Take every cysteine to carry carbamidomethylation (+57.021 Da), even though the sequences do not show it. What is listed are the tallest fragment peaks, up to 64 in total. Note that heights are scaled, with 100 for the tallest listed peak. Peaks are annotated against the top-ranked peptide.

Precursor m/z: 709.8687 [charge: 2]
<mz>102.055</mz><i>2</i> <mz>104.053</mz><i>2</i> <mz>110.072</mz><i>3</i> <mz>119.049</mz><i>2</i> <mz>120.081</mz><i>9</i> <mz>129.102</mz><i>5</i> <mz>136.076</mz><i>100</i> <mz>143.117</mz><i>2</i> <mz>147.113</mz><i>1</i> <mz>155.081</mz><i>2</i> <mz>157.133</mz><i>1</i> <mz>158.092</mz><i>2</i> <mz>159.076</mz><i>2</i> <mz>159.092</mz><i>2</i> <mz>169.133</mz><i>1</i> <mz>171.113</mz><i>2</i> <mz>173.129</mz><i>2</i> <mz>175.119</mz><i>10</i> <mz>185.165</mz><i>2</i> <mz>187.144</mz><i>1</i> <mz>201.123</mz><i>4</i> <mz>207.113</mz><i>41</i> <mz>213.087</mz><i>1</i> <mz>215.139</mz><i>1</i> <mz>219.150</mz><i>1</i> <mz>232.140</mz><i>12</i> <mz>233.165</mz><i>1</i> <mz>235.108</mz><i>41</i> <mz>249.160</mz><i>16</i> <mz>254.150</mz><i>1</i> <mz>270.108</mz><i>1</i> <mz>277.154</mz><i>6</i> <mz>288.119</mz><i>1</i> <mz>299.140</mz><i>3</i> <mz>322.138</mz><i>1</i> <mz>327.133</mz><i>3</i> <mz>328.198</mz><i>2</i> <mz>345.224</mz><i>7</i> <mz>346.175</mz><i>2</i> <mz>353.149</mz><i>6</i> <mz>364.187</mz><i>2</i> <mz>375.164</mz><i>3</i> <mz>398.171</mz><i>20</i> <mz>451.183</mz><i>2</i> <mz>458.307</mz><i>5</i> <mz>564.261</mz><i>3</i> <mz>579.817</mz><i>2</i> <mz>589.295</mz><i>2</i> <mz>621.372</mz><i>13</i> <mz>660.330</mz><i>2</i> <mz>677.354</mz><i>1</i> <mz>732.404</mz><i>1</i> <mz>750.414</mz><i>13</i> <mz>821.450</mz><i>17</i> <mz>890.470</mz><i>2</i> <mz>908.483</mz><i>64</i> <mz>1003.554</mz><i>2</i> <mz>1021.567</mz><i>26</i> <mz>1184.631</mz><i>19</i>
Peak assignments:
175.12  y1
232.14  y2
345.22  y3
458.31  y4
621.37  y5
750.41  y6
821.45  y7
908.48  y8
1021.57  y9
1184.63  y10
235.11  b2
398.17  b3
158.09  y1-NH3
328.20  y3-NH3
732.40  y6-H2O
890.47  y8-H2O
1003.55  y9-H2O
207.11  a2
143.12  internal-LG-CO
159.08  internal-SA
171.11  internal-LG
173.13  internal-LS-CO
201.12  internal-LS
249.16  internal-YL-CO
270.11  internal-SAE-H2O
277.15  internal-YL
288.12  internal-SAE
299.14  internal-YY-CO
327.13  internal-YY
346.18  internal-YLS-H2O
364.19  internal-YLS
451.18  internal-SAEY
102.06  immonium E
136.08  immonium Y
Assignment: AYYLSAEYLLGR
Confidence: confident
Lower-ranked matches: none close
PTMs: none
Chemical formula: C67H99N15O19
Calculated monoisotopic mass: 1417.7242 Da
Precursor mass error: -0.9 ppm
Cleavages seen: 10 of 11
Protein: Alpha-1,4 glucan phosphorylase (glgP, Q1D055)
Order not shown by the fragments: A1-Y2

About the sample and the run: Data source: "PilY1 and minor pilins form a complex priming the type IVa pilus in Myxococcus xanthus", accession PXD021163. Source organism: Myxococcus xanthus DK 1622. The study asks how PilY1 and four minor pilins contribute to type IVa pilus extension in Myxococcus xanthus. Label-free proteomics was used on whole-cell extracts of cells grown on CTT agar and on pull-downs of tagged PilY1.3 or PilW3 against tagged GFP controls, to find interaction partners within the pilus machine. Sample conditions: strain: DK1622 derivative. Enzymatic digestion was performed using trypsin. Acquired on Q Exactive.